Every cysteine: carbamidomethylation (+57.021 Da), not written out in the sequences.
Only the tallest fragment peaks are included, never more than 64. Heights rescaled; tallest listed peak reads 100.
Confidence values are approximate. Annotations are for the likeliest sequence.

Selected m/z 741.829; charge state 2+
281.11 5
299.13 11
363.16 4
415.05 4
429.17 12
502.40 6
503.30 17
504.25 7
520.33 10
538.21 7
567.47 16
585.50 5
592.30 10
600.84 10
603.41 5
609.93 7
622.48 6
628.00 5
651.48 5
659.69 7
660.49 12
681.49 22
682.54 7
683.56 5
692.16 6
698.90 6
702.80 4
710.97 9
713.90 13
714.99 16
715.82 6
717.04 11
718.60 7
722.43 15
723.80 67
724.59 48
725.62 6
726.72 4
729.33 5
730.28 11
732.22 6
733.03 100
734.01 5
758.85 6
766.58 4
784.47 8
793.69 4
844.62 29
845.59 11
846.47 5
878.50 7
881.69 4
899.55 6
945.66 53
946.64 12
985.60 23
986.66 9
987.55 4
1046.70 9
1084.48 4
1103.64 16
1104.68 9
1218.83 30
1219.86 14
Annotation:
ion	m/z
y5	567.47
y6	681.49
y7	844.62
y8	945.66
y9	1046.70
y10	1103.64
y11	1218.83
y11^2	609.93
y12^2	660.49
b5-H2O	520.33
b7-H2O	784.47
b8-NH3	899.55
parent-H2O^2	733.03
y6 M+1	682.54
y7 M+1	845.59
y8 M+1	946.64
y10 M+1	1104.68
y11 M+1	1219.86
Match: YTDGTTYNGFTSR [almost certain]
Molecular formula: C64H91N17O24
Theoretical neutral mass: 1481.6423 Da
Intensity explained: 45%
Bonds covered: 8 of 12
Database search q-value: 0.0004
Source protein: Uncharacterized protein (SELMODRAFT_413787, D8RQ78)
Location: 52-64
Organism: Selaginella moellendorffii
Neutral mass: 1481.643 Da
Order not shown by the fragments: G9-R13

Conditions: Material from Selaginella moellendorffii was analysed. Conditions of this sample: run type: fraction series; material: green tissue; extract: native protein extract, size exclusion chromatography; fraction: SEC fraction 33. Enzyme: trypsin. Instrument of acquisition: Orbitrap Fusion Lumos. Fragment m/z values are accurate only to about 0.5.